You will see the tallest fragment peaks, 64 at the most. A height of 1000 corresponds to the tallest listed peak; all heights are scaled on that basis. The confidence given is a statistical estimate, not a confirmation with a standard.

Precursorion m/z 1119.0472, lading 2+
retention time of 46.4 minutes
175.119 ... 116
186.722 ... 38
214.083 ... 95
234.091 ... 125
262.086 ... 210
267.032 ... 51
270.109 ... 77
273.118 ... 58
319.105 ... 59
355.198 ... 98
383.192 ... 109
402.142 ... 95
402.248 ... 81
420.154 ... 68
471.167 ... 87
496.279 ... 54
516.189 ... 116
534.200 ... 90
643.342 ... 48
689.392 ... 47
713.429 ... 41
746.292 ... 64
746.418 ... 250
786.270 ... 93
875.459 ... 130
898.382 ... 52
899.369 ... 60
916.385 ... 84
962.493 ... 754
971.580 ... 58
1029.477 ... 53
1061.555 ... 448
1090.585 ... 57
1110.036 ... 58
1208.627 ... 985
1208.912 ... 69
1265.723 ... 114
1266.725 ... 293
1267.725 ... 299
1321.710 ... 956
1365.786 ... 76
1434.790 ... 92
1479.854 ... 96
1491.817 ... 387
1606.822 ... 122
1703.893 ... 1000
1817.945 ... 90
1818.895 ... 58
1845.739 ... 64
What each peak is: 175.119 y1; 234.091 a2; 262.086 b2; 270.109 internal PDG; 273.118 internal GTN; 319.105 b3; 383.192 internal PDGI; 402.142 b4-H2O; 402.248 y3; 420.154 b4; 496.279 internal PDGII; 516.189 b5-H2O; 534.200 b5; 643.342 internal PDGIIF; 689.392 y6; 746.292 b7; 746.418 y7; 786.270 b8-NH3; 875.459 y8; 898.382 b9-H2O; 899.369 b9-NH3; 916.385 b9; 962.493 y9; 1029.477 b10; 1061.555 y10; 1110.036 parent-H2O 2+; 1208.627 y11; 1321.710 y12; 1434.790 y13; 1491.817 y14; 1606.822 y15; 1703.893 y16; 1817.945 y17
Candidate: SC[Propionamide]GTNPDGIIFVSEGSTVNLR
Match probability: 75%
Runners-up: something else (25%)
Precursor neutral mass: 2236.080 Da

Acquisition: The origin of the sample is Homo sapiens. Sample conditions: strain: HEK-293T; material: cells; genotype: Flag empty vector; treatment: anti-Flag immunoprecipitation; time: 48 h after transfection; extract: Flag M2-agarose pull-down, SDS-PAGE. Protease: trypsin. The mass spectrometer used was Orbitrap Fusion Lumos, with HCD as the fragmentation method.